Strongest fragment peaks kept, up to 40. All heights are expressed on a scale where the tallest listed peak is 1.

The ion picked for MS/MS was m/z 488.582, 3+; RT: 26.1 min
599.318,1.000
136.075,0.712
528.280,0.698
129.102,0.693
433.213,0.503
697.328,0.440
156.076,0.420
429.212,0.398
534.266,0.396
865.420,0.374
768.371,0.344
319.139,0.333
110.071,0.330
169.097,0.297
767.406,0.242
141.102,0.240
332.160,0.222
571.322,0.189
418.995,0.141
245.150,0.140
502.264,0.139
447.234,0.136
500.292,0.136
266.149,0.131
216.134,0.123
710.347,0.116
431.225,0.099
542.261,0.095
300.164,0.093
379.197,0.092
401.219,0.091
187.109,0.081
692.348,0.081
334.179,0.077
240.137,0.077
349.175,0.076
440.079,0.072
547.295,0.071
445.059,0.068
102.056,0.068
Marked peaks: 110.07 immonium H, 136.08 immonium Y, 141.10 internal-PA-CO, 156.08 y1, 169.10 internal-PA, 216.13 internal-SK, 266.15 b3, 319.14 y2, 332.16 internal-PAY, 379.20 internal-YSK, 401.22 a4, 429.21 b4, 431.23 internal-PAYV, 433.21 y7(2+), 447.23 y3, 502.26 internal-PAYVA, 528.28 b5, 534.27 y4, 542.26 internal-YSKY, 571.32 a6, 599.32 b6, 697.33 y5, 710.35 internal-PAYSKY, 767.41 b8, 768.37 y6, 865.42 y7
Putative peptide: PPAYVAPAYSKYH (almost certain, 99%)
Modifications: none | Calculated mass: 1462.7245 Da | Protein: Uncharacterized protein LOC103515362 (LOC103515362, A0A1S3DBS1) | Protein's organism: Diaphorina citri | Neutral mass: 1462.724 Da | Order not shown by the fragments: P1-A3

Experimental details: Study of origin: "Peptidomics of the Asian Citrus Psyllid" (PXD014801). The sample originates from Diaphorina citri. No protease step here; the peptides were measured undigested. The instrument in this experiment was Orbitrap Fusion Lumos.